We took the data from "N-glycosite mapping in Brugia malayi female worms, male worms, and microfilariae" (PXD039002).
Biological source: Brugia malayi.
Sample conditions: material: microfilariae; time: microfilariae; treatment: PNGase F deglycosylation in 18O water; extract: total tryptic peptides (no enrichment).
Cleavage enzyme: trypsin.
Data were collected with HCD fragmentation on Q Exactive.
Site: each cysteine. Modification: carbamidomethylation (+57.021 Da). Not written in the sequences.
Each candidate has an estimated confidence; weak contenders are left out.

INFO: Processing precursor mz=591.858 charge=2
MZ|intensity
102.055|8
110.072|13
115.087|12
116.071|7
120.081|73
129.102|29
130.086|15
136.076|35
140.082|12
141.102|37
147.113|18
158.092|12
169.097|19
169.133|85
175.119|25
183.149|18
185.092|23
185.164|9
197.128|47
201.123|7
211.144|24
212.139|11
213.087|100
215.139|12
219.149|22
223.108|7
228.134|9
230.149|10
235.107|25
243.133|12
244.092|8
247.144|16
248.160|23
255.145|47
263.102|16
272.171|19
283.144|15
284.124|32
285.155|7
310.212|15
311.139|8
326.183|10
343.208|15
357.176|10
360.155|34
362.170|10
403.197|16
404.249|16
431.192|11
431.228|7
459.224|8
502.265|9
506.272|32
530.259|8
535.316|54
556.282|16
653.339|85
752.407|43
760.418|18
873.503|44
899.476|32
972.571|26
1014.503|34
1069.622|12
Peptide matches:
  IPVLENLGVTK (99%)
Modified residues: none
Chemical formula: C54H95N13O16
Calculated monoisotopic mass: 1181.7020 Da
Explained intensity: 22%
Precursor neutral mass: 1181.701 Da
Order taken from the database: E5-L7, G8-V9
Labelled peaks: 102.055 is imm(E), 129.102 is y1-18, 130.086 is y1-17, 147.113 is y1, 183.149 is a2, 211.144 is b2, 230.149 is y2-18, 248.160 is y2, 310.212 is b3, 404.249 is y4, 535.316 is y10^2, 760.418 is y7, 873.503 is y8, 972.571 is y9, 1069.622 is y10
Probable second peptide in the scan: APDFVFYAPR (2+), giving 169.097 is b2, 175.119 is y1, 272.171 is y2, 284.124 is b3, 343.208 is y3, 431.192 is b4, 506.272 is y4, 530.259 is b5, 653.339 is y5, 752.407 is y6, 899.476 is y7, 1014.503 is y8